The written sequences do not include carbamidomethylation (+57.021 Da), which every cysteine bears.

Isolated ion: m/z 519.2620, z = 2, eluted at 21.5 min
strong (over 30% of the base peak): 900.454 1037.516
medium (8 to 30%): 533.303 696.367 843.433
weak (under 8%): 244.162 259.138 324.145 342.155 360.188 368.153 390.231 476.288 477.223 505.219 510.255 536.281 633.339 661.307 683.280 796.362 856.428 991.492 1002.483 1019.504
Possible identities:
  HGFYGVTTR: 99%
Modified residues: none
Chemical formula: C47H68N14O13
Monoisotopic mass: 1036.5090 Da
Mass error: +0.4 ppm
Intensity explained: 90%
Cleavages seen: 5 of 8
Protein match: TetR-family transcriptional regulator (CCNA_00337, A0A0H3C524)
Protein positions: 39-47
Organism: Caulobacter vibrioides
Observed mass: 1036.509 Da
Order taken from the database: G5-V6, T7-R9
Ions assigned:
533.30  y5
696.37  y6
843.43  y7
900.45  y8
342.16  b3
505.22  b4
661.31  b6
259.14  y2-17
360.19  y3-17
324.15  b3-18
477.22  a4
510.26  precursor-18(2+)
1037.52  precursor

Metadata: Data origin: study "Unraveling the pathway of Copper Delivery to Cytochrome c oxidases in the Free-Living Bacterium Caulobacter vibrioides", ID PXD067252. The sample was prepared from Caulobacter vibrioides NA1000. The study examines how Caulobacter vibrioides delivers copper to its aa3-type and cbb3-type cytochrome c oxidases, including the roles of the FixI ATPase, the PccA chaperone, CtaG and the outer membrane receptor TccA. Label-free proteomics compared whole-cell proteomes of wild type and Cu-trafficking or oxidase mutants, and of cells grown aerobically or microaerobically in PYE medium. Digest: trypsin. Spectra were acquired on timsTOF Pro.